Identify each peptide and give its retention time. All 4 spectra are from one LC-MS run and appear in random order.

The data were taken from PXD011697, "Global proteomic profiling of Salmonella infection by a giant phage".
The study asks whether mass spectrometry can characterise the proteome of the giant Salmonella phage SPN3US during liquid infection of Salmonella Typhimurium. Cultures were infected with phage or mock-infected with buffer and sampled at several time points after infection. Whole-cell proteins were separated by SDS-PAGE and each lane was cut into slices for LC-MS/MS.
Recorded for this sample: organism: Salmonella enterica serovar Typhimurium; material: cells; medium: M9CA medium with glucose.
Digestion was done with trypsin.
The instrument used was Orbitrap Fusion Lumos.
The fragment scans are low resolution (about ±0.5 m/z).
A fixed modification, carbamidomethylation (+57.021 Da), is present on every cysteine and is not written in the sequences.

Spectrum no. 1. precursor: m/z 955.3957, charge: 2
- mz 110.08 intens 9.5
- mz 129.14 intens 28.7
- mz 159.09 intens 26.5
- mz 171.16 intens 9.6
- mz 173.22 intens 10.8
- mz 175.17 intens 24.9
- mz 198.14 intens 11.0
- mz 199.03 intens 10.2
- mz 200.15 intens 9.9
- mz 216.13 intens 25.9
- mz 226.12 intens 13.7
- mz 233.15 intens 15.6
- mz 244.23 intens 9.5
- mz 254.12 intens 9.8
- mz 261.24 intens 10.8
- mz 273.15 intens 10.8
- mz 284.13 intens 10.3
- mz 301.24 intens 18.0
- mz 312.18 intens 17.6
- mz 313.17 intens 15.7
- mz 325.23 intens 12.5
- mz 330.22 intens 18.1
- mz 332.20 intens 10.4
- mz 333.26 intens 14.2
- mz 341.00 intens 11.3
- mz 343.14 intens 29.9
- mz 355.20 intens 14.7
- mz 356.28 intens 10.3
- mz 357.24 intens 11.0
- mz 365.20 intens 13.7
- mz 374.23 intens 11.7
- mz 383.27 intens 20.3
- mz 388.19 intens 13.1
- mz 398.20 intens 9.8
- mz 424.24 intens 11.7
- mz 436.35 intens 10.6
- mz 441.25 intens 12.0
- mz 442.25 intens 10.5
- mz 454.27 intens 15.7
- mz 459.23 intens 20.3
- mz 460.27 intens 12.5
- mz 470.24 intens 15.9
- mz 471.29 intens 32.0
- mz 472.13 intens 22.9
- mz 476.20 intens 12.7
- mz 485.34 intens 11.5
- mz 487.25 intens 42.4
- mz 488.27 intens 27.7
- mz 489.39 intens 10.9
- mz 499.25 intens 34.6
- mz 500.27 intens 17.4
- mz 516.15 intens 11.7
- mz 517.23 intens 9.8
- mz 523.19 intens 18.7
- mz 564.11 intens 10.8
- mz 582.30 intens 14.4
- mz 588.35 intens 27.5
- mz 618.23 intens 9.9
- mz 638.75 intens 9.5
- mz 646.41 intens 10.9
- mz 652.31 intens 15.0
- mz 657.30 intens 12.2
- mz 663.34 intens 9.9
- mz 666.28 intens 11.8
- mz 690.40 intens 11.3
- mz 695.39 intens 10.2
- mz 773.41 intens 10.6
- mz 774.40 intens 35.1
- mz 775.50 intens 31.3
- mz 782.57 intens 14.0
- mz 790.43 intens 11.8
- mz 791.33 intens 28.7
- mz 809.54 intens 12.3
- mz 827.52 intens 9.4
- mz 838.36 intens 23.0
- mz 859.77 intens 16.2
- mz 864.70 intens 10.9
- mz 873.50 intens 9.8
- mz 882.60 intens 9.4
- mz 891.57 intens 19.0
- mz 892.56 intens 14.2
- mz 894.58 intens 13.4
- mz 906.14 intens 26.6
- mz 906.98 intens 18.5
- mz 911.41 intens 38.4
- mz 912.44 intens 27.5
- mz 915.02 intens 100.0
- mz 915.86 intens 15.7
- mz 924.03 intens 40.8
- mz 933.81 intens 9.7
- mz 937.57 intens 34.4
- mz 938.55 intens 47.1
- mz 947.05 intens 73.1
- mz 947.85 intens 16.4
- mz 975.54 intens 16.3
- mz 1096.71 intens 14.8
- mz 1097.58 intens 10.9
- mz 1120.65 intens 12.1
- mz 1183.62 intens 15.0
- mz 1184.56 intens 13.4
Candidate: QSNWFSGQHGEEGGSM(ox)R
Assignment confidence: high, 99%
Marked peaks: {"Imm-H": 110.08, "Imm-W": 159.09, "y1": 175.17, "b2-H2O": 198.14, "b2": 216.13, "b3-H2O": 312.18, "b3": 330.22, "b4-NH3": 499.25, "b4": 516.15, "y5": 523.19, "b5-NH3": 646.41, "y6": 652.31, "b5": 663.34, "b7-NH3": 790.43, "y8": 838.36, "y16^2+": 891.57, "y9": 975.54}
Eluted at 40.2 min

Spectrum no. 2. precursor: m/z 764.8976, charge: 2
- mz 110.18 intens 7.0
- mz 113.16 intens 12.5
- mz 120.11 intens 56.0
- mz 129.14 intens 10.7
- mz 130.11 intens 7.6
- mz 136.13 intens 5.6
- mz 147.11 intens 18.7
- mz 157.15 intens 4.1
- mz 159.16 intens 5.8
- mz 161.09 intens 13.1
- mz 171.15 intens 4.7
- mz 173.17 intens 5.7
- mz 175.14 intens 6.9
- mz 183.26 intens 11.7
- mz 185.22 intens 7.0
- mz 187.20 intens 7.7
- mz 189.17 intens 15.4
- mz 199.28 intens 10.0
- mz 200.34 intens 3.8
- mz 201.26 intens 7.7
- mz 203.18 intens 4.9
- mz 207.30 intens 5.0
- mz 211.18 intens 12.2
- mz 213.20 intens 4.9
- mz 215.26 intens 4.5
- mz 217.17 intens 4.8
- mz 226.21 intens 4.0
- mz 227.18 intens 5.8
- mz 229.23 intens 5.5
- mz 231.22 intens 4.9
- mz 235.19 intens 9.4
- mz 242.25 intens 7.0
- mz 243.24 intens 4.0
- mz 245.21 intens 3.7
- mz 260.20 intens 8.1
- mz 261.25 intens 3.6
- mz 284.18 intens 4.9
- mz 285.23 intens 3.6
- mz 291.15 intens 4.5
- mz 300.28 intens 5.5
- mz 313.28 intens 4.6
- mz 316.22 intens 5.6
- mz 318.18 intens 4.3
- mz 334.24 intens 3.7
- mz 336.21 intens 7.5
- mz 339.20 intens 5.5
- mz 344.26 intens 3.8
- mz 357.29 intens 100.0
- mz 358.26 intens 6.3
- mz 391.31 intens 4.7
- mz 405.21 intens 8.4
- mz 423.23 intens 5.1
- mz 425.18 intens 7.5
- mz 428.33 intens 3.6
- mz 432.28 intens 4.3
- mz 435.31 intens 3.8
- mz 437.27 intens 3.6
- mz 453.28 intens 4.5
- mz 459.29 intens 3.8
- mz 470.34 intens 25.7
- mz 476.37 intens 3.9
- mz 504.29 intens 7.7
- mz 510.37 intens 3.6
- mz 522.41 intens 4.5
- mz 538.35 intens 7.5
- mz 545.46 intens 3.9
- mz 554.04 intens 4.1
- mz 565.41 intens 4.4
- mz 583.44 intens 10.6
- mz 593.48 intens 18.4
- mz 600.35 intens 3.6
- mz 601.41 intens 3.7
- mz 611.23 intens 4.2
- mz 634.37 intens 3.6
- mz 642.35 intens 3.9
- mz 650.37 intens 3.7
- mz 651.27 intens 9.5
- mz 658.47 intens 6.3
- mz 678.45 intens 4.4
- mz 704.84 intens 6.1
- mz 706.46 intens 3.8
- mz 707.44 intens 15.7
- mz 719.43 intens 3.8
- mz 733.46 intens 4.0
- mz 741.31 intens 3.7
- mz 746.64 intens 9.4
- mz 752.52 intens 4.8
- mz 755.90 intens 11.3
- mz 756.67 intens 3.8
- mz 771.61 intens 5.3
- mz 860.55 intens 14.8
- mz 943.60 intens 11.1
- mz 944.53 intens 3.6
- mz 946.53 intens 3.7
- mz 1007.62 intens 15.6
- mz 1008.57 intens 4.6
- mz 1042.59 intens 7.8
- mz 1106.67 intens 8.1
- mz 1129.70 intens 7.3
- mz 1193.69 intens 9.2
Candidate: GMFSVM(ox)NYLLPLK
Assignment confidence: high, 99%
Marked peaks: {"Imm-F": 120.11, "y1-H2O": 129.14, "Imm-Y": 136.13, "y1": 147.11, "a2": 161.09, "b2-H2O": 171.15, "b2": 189.17, "y2-H2O": 242.25, "y2": 260.20, "b3-H2O": 318.18, "b3": 336.21, "y3": 357.29, "y3 13C": 358.26, "b4-H2O": 405.21, "b4": 423.23, "y4": 470.34, "b5": 522.41, "y5-H2O": 565.41, "y5": 583.44, "b6-H2O": 651.27, "y6": 746.64, "precursor-H2O^2+": 755.90, "y7": 860.55, "b8": 946.53, "y8": 1007.62, "y8 13C": 1008.57, "y9": 1106.67, "y10": 1193.69}
Eluted at 90.7 min

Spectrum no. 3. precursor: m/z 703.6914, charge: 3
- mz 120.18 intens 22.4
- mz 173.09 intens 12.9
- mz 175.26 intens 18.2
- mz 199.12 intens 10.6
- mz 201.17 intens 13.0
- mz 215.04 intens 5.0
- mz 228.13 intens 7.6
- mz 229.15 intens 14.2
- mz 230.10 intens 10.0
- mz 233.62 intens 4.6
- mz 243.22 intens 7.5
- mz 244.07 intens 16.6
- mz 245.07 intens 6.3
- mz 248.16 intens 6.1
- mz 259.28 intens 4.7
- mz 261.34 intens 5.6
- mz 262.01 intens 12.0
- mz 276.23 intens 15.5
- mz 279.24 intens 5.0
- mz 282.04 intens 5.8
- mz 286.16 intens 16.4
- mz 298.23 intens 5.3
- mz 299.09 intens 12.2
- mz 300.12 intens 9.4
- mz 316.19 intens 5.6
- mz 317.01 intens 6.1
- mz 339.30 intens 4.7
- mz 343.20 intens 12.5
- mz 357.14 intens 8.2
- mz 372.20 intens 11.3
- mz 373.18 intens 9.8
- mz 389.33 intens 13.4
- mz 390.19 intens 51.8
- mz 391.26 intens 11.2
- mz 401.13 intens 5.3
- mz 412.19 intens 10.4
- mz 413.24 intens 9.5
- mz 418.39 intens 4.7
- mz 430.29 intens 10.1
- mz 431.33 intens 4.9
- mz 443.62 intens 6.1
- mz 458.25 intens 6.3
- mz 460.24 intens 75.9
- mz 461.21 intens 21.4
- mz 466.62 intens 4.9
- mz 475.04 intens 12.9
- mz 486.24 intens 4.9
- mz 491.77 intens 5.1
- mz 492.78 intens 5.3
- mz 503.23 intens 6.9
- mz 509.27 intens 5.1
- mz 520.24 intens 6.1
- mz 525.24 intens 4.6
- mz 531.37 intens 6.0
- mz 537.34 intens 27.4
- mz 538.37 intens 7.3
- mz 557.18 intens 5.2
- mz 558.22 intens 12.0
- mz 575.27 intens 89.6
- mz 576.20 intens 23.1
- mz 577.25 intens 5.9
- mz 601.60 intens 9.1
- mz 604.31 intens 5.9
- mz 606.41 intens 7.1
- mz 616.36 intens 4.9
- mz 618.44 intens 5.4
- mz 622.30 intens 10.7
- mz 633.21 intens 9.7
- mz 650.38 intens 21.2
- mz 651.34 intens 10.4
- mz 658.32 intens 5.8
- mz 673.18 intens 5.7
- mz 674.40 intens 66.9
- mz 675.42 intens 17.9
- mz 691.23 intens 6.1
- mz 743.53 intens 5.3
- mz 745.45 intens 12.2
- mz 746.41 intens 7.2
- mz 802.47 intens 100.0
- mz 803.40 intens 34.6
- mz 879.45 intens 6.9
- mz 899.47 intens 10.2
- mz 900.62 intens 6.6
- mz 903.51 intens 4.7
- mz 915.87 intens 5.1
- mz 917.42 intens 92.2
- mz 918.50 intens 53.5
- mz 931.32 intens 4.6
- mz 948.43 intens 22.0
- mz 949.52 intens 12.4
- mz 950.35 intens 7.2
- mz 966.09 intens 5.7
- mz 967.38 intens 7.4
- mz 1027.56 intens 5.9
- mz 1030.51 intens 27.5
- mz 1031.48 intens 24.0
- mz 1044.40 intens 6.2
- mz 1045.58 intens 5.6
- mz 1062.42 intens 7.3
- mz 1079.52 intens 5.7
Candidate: FNQFINDSLLDGAVDALTR
Assignment confidence: high, 99%
Marked peaks: {"Imm-F": 120.18, "y1": 175.26, "b2-H2O": 244.07, "b2": 262.01, "y2": 276.23, "b3-H2O or y3-NH3": 372.20, "y3": 389.33, "b3": 390.19, "b3 13C": 391.26, "y4": 460.24, "y4 13C": 461.21, "b4-NH3": 520.24, "b4": 537.34, "b4 13C": 538.37, "y5-NH3": 558.22, "y5": 575.27, "y5 13C": 576.20, "b5": 650.38, "b5 13C": 651.34, "y6": 674.40, "y6 13C": 675.42, "y7": 745.45, "y8": 802.47, "y8 13C": 803.40, "b7": 879.45, "y9 or b17^2+": 917.42, "b8-H2O": 948.43, "b8-H2O 13C": 949.52, "y10": 1030.51, "b9": 1079.52}
Eluted at 105.8 min

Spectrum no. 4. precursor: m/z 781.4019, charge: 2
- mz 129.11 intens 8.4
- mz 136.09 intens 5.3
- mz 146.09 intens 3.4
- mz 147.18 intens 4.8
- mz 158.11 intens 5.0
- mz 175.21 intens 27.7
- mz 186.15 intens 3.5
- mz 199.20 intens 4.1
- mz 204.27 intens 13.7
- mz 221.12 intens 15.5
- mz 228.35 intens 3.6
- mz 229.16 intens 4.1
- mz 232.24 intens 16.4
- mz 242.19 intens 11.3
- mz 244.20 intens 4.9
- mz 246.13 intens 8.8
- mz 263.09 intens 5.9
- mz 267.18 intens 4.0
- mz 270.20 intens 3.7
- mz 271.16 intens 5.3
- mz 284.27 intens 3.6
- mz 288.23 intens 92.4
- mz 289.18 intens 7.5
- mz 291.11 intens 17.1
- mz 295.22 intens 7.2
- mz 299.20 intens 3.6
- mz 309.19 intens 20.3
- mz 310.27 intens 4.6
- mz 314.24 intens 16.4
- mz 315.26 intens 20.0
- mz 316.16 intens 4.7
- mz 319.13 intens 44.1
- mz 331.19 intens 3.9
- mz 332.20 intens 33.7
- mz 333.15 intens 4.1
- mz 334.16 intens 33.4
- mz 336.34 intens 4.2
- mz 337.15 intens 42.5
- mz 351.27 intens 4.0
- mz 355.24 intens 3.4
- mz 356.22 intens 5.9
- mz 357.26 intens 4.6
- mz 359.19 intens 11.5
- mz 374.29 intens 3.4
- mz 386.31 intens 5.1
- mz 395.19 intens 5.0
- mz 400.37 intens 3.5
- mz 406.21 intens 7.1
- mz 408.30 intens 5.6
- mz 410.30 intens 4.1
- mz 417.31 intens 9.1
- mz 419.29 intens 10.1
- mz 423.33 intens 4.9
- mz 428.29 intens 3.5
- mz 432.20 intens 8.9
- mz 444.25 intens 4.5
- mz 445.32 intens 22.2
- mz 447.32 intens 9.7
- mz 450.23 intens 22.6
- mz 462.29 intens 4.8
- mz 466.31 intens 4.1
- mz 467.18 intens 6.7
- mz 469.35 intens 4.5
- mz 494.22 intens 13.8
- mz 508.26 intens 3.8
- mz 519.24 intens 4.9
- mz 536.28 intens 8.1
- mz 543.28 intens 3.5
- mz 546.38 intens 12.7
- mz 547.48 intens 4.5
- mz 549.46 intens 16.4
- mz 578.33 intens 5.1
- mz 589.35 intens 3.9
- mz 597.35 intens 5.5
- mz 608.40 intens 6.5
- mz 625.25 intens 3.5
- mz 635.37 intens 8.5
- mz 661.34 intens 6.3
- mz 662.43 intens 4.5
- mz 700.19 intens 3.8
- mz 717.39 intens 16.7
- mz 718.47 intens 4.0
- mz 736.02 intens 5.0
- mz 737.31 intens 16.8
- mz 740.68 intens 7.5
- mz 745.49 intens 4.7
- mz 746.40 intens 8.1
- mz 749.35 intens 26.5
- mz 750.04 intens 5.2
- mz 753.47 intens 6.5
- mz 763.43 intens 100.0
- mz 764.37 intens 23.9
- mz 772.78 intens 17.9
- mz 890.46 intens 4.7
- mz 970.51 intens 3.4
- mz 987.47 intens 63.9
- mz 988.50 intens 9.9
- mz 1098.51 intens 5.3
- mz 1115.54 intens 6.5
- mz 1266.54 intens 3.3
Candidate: YGLLQPTKDEAGNR
Assignment confidence: high, 99%
Marked peaks: {"y1-NH3": 158.11, "y1": 175.21, "b2": 221.12, "y2-H2O": 271.16, "y2": 289.18, "b3": 334.16, "y7^2+": 395.19, "y4": 417.31, "a4": 419.29, "b4": 447.32, "y9^2+": 494.22, "y5": 546.38, "y10-H2O^2+": 549.46, "y6": 661.34, "a7": 745.49, "y8": 890.46, "y9-NH3": 970.51, "y9": 987.47, "y9 13C": 988.50, "y10-NH3": 1098.51, "y10": 1115.54}
Eluted at 42.6 min